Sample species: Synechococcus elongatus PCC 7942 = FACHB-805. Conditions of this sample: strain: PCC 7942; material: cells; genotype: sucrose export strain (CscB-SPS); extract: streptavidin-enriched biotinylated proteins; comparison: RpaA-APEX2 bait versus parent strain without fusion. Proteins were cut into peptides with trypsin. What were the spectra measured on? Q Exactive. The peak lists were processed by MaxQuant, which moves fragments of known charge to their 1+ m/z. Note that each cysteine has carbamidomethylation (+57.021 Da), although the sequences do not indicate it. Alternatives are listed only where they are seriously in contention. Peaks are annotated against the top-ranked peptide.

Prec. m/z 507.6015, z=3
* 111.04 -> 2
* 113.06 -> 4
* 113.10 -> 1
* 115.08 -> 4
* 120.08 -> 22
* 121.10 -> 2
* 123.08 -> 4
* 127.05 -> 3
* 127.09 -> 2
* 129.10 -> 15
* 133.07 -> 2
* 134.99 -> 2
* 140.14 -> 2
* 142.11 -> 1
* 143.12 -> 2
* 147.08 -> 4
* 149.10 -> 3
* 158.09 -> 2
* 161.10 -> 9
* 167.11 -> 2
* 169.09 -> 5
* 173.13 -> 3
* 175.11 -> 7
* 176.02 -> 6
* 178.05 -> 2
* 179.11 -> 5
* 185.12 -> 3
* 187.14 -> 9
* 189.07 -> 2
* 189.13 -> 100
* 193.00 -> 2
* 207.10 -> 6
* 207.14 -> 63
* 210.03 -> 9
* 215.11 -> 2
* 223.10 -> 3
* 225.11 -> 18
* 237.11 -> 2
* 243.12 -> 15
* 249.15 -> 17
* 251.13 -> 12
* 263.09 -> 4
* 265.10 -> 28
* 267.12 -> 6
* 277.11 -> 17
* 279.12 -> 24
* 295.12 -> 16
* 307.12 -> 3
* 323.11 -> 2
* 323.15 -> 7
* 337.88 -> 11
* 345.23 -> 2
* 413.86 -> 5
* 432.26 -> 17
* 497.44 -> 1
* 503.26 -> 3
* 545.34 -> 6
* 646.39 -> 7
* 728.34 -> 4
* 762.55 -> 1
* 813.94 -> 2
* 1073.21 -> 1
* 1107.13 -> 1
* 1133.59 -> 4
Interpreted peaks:
345.23,y_3
432.26,y_4
545.34,y_5
646.39,y_6
1133.59,y_11
189.07,b_2
728.34,b_8
158.09,y_1-NH3
215.11,y_2-NH3
120.08,immonium F
Proposed peptide: MGAKPGDAFTISLGR (probable)
Calculated mass: 1519.7817 Da
Precursor error: +0.6 ppm
Explained intensity: 12%
Bond coverage: 7 of 14
Residues the ladder does not order: M1-G2, A3-K4, P5-A8, L13-R15